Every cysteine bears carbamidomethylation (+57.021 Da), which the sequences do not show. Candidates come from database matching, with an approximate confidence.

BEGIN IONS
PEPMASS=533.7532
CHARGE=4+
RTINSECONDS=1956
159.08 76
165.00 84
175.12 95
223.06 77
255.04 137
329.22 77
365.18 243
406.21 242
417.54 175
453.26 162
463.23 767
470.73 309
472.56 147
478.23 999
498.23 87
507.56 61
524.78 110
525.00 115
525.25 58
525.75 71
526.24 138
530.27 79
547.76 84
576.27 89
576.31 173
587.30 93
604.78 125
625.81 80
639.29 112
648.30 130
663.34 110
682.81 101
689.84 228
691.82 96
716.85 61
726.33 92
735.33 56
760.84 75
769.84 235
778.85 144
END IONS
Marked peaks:
159.08  SA internal
175.12  y1
406.21  y4
463.23  y5
498.23  b10²⁺
547.76  b11²⁺
576.27  b12²⁺
576.31  y6
604.78  b13²⁺
639.29  b14-H2O²⁺
648.30  b14²⁺
663.34  y7
682.81  b15-H2O²⁺
691.82  b15²⁺
726.33  b16-H2O²⁺
735.33  b16²⁺
769.84  b17-H2O²⁺
778.85  b17²⁺
Likeliest peptide: HSCAARPSAGVGGSSSSLGSGSR
Estimated probability: 99%
Other contenders: nothing close
Calculated monoisotopic mass: 2130.9825 Da
Mass error: +0.6 ppm
Matched intensity: 44%
Backbone bonds with an ion: 11 of 22
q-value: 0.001
Neutral mass: 2130.984 Da
Order not shown by the fragments: H1-G10, S20-S22

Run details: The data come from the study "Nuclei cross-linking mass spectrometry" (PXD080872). Species: Homo sapiens. Experimental condition: run type: fraction series; strain: HEK293; material: isolated nuclei; treatment: cross-linked with Azide-A-DSBSO; dose: 4 mM; extract: DBCO-enriched cross-linked peptides. Digestion protease: trypsin. Mass spectrometer: Orbitrap Exploris 480. Fragmentation method: HCD.